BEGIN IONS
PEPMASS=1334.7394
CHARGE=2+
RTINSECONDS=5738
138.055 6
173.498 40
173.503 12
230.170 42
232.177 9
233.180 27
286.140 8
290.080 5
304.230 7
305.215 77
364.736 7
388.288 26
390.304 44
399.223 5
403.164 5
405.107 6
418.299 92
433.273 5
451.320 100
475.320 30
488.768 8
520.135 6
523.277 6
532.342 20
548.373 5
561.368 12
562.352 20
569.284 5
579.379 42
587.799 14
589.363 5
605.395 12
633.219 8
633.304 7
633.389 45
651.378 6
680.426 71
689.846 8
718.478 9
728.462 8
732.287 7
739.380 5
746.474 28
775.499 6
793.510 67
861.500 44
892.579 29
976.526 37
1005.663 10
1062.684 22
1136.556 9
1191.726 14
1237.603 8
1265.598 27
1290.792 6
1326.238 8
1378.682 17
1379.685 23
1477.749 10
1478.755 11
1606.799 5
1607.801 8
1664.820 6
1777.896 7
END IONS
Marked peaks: VEG internal at 286.140, C[Carbamidomethyl]E internal at 290.080, whole tag at 305.215, a1 at 390.304, LVEG internal at 399.223, C[Carbamidomethyl]EL internal at 403.164, DC[Carbamidomethyl]E internal at 405.107, b1 at 418.299, y1 at 451.320, b2 at 475.320, DDC[Carbamidomethyl]E internal at 520.135, b3 at 532.342, y2-H2O at 561.368, y2-NH3 at 562.352, y2 at 579.379, a4 at 605.395, b4 at 633.389, y3 at 680.426, a5 at 718.478, b5-H2O at 728.462, b5 at 746.474, y4-H2O at 775.499, y4 at 793.510, b6 at 861.500, y5 at 892.579, b7 at 976.526, y6 at 1005.663, y7 at 1062.684, b8 at 1136.556, y8 at 1191.726, a9 at 1237.603, b9 at 1265.598, y9 at 1290.792, prec-NH3^2 at 1326.238, b10 at 1378.682, b10 13C at 1379.685, b11 at 1477.749, b11 13C at 1478.755, b12 at 1606.799, b12 13C at 1607.801
Possible identities:
  [TMTpro]-LGGTIDDC[Carbamidomethyl]ELVEGLVLTQK[TMTpro]: 99%
PTMs: a TMTpro tag on the N-terminus, carbamidomethylation on C8 and a TMTpro tag on K19
Error: -0.3 ppm
Cleavages seen: 18 of 18
Source protein: T-complex protein 1 subunit delta (Cct4, Q7TPB1)
Species: Rattus norvegicus

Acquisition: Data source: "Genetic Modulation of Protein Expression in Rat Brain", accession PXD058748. Sample species: Rattus norvegicus. Sample details: material: whole brain. Protease: trypsin. Setup: Orbitrap Fusion, HCD.